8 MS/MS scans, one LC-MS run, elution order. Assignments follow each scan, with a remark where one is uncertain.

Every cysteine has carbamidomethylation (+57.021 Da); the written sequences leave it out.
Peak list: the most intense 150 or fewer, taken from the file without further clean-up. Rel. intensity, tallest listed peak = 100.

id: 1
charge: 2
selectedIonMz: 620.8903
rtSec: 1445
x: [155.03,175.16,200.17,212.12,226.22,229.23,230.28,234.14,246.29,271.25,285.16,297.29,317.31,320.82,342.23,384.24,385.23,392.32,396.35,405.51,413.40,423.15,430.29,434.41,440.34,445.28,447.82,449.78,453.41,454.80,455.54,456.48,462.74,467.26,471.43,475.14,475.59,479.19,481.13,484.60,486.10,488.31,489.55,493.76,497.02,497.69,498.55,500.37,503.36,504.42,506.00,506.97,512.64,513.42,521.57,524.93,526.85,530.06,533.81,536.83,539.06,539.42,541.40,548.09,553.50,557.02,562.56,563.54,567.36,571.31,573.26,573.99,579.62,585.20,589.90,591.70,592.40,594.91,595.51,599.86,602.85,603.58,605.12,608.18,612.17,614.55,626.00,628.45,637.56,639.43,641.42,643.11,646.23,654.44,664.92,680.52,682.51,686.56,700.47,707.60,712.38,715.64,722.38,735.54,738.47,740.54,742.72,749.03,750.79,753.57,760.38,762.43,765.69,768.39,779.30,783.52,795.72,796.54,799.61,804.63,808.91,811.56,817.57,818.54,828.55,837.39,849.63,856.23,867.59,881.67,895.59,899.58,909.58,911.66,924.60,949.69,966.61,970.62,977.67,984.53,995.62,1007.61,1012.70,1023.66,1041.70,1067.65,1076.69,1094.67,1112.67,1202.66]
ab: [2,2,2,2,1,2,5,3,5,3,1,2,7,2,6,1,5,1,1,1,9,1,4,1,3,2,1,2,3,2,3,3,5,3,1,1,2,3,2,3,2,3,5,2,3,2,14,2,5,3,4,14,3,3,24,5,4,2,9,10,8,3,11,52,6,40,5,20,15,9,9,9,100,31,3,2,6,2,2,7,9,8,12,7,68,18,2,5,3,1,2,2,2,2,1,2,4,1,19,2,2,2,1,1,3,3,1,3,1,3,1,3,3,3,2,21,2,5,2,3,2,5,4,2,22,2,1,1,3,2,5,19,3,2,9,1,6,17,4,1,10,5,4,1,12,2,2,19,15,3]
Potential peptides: {"QTSRKIPILGK": "35%", "VETKPKKPVSK": "20%"}
Another sequence also explains some of the peaks.
Ion assignments for the leading candidate:
* 212.12 = b2-18
* 413.40 = y4-17
* 430.29 = y4
* 548.09 = b10(2+) or y10-18(2+)
* 557.02 = y10(2+)
* 573.26 = a5
* 612.17 = parent-18(2+)
* 783.52 = a7
* 811.56 = b7
* 924.60 = y8 or b8
* 1076.69 = b10-18
* 1094.67 = b10
* 1112.67 = y10

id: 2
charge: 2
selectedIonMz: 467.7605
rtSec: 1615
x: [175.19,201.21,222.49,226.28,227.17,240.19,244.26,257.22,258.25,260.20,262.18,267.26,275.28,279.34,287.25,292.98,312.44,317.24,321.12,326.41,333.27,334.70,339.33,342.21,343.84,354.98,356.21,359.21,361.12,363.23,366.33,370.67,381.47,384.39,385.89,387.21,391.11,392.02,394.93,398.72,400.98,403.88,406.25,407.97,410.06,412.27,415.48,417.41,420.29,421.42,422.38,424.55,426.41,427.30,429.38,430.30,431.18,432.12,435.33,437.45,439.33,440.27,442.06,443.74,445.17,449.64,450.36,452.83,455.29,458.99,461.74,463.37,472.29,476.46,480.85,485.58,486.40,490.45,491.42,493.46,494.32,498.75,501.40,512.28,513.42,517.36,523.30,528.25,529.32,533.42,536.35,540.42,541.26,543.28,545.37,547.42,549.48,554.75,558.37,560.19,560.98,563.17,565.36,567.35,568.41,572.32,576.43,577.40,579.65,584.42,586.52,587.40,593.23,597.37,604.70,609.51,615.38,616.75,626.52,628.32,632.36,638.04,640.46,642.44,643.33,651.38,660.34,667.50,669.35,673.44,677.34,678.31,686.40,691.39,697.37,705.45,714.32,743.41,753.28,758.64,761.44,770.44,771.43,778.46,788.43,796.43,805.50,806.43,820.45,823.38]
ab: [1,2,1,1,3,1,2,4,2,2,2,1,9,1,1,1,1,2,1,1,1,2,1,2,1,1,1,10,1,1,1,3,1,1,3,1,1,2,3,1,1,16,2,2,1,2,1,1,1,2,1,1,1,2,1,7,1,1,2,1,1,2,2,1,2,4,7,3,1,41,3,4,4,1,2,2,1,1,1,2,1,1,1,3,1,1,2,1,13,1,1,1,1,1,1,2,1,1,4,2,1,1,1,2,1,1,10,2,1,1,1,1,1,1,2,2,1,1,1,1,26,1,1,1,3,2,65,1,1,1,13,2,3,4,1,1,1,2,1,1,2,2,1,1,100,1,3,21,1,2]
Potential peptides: {"SRDIGMKK": "95%"}
Ion assignments:
* 227.17 = b2-17
* 244.26 = b2
* 257.22 = y2-18
* 275.28 = y2
* 359.21 = b3
* 406.25 = y3
* 458.99 = parent-18(2+)
* 463.37 = y4
* 472.29 = b4
* 512.28 = b5-17
* 513.42 = b5-17 iso1
* 529.32 = b5
* 558.37 = y5-18
* 576.43 = y5
* 577.40 = y5 iso1
* 632.36 = a6
* 643.33 = b6-17
* 660.34 = b6
* 691.39 = y6
* 770.44 = b7-18
* 771.43 = b7-18 iso1
* 788.43 = b7

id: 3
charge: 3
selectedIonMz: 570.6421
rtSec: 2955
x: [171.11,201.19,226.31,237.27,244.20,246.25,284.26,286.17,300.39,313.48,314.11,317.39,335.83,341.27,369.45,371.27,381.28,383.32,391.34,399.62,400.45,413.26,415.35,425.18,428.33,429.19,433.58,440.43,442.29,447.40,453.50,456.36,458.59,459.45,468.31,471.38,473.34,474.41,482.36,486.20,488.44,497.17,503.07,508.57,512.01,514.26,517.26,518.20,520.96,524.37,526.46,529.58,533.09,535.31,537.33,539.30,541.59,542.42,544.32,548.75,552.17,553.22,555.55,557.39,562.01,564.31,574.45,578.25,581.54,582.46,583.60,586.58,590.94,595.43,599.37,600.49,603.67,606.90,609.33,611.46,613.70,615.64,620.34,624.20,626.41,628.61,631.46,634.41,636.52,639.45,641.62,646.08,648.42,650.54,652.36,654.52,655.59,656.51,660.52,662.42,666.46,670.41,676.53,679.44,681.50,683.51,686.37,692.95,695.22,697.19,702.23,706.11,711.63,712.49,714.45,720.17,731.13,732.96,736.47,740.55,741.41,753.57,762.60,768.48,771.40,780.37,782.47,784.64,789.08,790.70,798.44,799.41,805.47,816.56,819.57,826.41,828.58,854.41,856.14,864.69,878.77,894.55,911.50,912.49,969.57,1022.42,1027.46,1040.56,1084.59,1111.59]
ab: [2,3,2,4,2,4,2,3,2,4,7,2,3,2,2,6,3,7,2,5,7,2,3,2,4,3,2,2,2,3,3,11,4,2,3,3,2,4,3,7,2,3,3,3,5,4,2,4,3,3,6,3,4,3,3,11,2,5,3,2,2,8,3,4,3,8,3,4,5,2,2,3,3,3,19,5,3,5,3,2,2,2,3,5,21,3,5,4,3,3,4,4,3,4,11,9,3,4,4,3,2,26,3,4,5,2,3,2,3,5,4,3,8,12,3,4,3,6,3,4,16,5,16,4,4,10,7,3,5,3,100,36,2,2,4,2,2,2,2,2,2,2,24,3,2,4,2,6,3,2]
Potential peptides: not identified

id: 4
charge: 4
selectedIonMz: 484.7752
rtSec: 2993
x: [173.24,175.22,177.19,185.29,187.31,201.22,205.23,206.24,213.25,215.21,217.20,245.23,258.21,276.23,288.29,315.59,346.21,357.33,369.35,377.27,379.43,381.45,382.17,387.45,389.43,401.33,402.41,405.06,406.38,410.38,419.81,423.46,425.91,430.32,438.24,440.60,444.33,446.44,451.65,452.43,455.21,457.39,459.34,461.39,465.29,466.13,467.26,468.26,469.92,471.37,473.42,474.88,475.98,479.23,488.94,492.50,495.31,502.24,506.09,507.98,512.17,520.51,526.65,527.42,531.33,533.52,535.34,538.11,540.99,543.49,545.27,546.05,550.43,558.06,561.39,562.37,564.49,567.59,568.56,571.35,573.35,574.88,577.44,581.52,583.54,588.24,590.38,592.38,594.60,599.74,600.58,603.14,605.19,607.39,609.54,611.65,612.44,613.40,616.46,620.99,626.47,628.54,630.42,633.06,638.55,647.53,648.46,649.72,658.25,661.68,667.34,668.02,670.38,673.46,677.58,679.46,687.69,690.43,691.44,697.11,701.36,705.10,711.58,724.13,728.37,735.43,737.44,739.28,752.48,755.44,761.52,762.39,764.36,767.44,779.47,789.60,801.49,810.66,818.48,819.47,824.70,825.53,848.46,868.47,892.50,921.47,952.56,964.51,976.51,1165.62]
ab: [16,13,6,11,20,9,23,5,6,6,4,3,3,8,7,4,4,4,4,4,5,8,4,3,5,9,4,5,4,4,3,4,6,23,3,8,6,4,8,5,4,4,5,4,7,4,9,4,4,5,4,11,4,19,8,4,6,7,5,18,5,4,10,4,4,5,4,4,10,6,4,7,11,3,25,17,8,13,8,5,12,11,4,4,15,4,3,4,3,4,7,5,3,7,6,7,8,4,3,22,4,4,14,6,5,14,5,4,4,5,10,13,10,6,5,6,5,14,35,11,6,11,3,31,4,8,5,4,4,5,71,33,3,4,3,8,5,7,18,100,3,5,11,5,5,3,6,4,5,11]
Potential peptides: {"TLTVLDKPFYKPGETVK": "90%"}
Ion assignments:
* 215.21 = b2
* 564.49 = b15(3+)
* 583.54 = y10(2+)
* 612.44 = y16(3+) or y6-18
* 630.42 = y6
* 647.53 = y11(2+)
* 705.10 = y12(2+)
* 761.52 = y13(2+)
* 868.47 = b8
* 921.47 = y8
* 1165.62 = y10

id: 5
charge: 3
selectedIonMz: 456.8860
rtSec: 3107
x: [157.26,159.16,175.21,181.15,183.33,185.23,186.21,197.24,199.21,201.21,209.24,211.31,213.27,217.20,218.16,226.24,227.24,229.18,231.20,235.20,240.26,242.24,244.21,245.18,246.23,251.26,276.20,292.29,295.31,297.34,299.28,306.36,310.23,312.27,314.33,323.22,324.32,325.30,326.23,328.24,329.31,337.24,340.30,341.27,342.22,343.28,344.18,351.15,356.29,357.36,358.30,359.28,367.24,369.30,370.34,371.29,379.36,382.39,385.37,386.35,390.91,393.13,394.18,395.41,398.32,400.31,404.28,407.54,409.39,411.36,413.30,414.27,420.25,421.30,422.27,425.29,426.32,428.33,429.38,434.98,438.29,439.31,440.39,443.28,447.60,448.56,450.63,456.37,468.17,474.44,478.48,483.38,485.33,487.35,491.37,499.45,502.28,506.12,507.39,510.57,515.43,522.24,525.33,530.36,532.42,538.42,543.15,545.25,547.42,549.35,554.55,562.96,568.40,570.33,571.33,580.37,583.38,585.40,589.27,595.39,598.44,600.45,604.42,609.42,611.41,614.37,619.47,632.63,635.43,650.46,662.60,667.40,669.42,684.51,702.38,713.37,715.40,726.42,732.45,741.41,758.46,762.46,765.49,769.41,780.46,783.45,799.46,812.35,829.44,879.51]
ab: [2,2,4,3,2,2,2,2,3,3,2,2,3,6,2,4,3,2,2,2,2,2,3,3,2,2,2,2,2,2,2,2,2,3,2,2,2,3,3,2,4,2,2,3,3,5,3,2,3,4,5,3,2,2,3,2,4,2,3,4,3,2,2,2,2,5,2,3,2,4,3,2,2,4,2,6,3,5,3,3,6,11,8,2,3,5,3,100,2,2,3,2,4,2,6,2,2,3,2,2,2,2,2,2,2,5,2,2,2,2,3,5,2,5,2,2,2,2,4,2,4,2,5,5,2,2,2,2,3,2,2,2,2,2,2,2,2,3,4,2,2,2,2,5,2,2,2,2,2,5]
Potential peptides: {"DENMFQIGKMR": "95%"}
Ion assignments:
* 175.21 = y1
* 217.20 = a2
* 491.37 = y4
* 532.42 = b9(2+)
* 562.96 = y9(2+)
* 604.42 = y5
* 732.45 = y6
* 879.51 = y7

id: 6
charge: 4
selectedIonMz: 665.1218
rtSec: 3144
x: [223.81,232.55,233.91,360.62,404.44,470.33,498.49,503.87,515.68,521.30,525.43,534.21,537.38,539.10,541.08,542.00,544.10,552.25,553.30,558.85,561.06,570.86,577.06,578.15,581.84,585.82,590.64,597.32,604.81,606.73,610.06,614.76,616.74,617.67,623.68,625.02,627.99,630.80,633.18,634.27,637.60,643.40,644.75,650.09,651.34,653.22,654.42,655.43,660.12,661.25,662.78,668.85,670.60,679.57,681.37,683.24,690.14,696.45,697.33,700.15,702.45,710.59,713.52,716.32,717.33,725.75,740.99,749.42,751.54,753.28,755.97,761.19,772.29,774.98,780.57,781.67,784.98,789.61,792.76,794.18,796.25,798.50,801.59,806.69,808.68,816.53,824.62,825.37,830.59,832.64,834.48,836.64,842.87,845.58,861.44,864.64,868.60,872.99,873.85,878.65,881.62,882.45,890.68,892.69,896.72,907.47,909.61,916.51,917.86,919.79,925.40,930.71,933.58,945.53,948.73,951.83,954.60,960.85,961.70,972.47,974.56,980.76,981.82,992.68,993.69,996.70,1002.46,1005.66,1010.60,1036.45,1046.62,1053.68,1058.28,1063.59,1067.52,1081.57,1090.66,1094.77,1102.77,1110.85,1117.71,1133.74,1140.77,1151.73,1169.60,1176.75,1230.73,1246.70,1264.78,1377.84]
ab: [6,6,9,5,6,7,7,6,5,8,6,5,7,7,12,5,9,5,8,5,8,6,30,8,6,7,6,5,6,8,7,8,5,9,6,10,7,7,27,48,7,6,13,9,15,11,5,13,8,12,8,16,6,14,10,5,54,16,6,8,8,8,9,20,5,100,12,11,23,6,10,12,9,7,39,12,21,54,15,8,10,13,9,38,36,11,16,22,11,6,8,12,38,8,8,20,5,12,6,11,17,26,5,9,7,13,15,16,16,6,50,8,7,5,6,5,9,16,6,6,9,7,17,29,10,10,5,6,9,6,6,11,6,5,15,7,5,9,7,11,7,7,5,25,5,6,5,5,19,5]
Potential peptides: no confident match

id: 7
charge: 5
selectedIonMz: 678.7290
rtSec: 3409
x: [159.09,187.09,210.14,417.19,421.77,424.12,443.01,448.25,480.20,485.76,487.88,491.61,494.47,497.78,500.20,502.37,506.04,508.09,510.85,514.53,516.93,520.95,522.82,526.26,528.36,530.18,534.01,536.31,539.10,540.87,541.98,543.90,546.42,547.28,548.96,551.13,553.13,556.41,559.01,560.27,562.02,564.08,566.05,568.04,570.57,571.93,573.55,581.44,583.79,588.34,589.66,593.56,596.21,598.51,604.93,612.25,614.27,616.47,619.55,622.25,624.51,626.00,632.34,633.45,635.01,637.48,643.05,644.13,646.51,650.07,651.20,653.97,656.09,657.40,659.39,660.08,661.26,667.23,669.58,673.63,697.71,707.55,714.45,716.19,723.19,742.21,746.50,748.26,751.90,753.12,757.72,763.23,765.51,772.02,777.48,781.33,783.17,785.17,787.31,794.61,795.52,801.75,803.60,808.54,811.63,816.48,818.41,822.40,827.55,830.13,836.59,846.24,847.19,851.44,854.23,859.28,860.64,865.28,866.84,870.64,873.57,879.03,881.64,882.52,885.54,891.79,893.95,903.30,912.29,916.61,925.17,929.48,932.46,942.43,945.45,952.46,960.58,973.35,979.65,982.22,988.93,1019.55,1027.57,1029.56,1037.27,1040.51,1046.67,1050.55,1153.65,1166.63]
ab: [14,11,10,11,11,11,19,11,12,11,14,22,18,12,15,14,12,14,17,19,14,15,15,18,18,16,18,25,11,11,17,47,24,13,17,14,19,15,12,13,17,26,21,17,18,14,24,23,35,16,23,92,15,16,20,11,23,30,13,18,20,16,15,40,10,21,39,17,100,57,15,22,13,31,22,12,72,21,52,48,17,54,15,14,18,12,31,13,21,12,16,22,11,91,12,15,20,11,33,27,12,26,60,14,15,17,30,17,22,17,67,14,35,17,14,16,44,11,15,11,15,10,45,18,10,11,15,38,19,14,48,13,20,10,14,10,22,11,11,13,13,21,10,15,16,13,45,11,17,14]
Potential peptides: not identified

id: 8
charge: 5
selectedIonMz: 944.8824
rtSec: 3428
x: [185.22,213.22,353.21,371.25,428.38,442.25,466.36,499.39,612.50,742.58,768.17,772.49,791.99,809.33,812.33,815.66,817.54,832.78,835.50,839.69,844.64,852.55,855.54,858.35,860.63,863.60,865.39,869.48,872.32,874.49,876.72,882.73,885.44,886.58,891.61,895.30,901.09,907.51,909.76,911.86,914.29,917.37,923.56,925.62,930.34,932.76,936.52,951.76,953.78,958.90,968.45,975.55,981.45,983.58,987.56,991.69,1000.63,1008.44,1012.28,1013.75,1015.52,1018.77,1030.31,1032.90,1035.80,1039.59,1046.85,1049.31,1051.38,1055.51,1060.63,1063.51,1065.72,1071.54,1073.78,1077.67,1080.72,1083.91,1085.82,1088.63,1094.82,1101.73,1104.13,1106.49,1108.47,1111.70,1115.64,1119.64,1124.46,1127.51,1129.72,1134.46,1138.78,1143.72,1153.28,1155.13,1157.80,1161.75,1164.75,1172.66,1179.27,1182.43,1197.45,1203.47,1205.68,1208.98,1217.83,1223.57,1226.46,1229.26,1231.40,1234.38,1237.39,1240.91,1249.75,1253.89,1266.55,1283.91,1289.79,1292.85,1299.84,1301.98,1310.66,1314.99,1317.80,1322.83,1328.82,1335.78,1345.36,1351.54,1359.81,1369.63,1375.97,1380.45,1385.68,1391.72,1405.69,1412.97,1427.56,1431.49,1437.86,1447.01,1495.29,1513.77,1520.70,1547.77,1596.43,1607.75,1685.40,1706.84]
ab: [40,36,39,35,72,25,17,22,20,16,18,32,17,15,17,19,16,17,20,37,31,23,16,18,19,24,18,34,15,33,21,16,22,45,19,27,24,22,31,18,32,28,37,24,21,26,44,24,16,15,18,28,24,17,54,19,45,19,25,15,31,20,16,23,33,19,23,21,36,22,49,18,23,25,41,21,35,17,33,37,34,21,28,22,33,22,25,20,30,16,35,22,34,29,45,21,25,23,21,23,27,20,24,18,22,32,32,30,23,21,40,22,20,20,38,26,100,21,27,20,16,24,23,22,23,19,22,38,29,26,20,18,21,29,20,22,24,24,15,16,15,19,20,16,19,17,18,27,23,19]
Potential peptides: unknown

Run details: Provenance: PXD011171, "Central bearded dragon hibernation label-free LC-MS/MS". Sample from Pogona vitticeps. Tissue homogenized in RIPA buffer with protease inhibitors, trypsin digestion, nanoLC C18 60 min gradient, Orbitrap Fusion Lumos positive DDA, HCD with ion-trap MS2, label-free quantification, Mascot search. Enzymatic digestion was performed using trypsin. Tandem mass spectra were obtained on Orbitrap Fusion Lumos. Fragment m/z values are accurate only to about 0.5.